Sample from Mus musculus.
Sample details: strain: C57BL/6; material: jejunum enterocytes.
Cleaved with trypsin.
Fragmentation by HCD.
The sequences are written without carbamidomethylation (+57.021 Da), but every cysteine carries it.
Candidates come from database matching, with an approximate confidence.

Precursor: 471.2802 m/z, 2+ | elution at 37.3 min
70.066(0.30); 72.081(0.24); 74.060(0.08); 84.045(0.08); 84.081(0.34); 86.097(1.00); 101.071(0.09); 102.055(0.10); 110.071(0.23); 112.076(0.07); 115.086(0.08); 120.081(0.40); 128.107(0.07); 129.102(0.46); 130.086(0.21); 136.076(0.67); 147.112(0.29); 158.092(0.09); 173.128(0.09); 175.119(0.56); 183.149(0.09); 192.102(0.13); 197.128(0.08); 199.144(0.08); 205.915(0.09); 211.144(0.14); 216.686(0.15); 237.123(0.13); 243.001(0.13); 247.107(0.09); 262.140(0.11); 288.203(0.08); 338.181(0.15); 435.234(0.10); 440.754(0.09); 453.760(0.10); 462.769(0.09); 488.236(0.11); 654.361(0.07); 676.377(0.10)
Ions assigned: no assignments
Top hit: none found
Precursor neutral mass: 940.546 Da